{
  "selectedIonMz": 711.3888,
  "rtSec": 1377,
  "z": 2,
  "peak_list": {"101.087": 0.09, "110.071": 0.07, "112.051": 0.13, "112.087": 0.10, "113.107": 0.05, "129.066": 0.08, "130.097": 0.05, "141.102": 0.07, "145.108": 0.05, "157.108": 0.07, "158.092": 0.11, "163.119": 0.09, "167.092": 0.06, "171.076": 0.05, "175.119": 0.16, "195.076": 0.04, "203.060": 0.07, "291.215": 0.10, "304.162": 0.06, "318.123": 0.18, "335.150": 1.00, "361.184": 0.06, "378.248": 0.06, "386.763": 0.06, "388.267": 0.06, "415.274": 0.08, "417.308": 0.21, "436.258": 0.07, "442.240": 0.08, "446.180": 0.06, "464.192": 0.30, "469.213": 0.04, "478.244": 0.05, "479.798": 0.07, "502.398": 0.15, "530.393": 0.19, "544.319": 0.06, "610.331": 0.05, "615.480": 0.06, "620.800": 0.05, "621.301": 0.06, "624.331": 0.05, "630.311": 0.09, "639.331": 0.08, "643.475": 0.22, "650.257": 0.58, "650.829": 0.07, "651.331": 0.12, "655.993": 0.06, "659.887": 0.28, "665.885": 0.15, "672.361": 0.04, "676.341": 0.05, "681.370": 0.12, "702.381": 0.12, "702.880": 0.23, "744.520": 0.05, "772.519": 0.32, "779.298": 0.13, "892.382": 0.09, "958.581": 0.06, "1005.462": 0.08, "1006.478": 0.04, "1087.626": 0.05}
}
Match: [+144.1021]-K[+144.1021]LLEGEEC[+57.0215]R (near certain, 99%)
Modified residues: an iTRAQ 4-plex tag on the N-terminus, an iTRAQ 4-plex tag on K1 and carbamidomethylation on C8 | Formula: C54[13C]6H104N16[15N]2O19S | Monoisotopic mass: 1420.7588 Da | Explained intensity: 65% | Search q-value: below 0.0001
Peak labels:
R-NH3 immonium: 112.09
intact tag: 145.11
y1-H2O: 157.11
y1-NH3: 158.09
y1: 175.12
y2-NH3: 318.12
y2: 335.15
b4-NH3^2: 378.25
b4^2: 386.76
b5^2: 415.27
b1: 417.31
y3-H2O: 446.18
y3: 464.19
b6^2: 479.80
a2: 502.40
b2: 530.39
b7^2: 544.32
a3: 615.48
b8^2: 624.33
b3: 643.48
y5: 650.26
precursor-H2O^2: 702.38
precursor-NH3^2: 702.88
a4: 744.52
b4: 772.52
y6: 779.30
y7: 892.38
b6: 958.58
y8: 1005.46
b7: 1087.63

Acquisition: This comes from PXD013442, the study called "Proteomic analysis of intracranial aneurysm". The sample comes from Homo sapiens. Conditions of this sample: material: brain vessel tissue; groups in itraq mix: control and three intracranial aneurysm subgroups (pooled). Digested with trypsin. Note that the data were acquired on LTQ Orbitrap with HCD fragmentation.